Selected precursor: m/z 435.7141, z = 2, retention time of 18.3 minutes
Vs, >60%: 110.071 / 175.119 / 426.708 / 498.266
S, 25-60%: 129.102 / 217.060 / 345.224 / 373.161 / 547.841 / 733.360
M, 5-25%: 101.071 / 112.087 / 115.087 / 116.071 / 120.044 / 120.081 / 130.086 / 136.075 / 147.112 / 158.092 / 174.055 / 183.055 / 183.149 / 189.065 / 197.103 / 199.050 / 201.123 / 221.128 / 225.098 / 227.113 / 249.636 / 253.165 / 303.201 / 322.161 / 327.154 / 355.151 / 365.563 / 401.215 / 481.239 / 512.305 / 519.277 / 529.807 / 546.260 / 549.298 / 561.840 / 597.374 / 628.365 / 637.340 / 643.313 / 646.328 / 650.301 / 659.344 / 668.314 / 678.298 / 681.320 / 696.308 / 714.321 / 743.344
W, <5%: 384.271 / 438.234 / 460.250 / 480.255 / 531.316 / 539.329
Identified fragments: 110.071 [Imm-H], 112.087 [Imm-R-NH3], 158.092 [y1-NH3], 175.119 [y1], 197.103 [a2], 225.098 [b2], 345.224 [y3], 426.708 [p-H2O++], 460.250 [y4], 646.328 [y5], 668.314 [a6], 678.298 [b6-H2O], 696.308 [b6], 733.360 [y6]
Likeliest peptide: HSWDGLR
Assignment confidence: 0.99
Mods: none | Formula: C38H55N13O11 | Calculated mass: 869.4144 Da | Matched intensity: 42% | Protein: Dipeptidyl peptidase 9 (DPP9, Q86TI2) | Location: 29-35

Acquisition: The sample was taken from Homo sapiens. Conditions of this sample: material: right atrium biopsy; clinical group: mitral valve regurgitation; fraction: 3. The enzyme used for digestion was trypsin. Spectra were acquired by HCD fragmentation; the instrument was Q Exactive.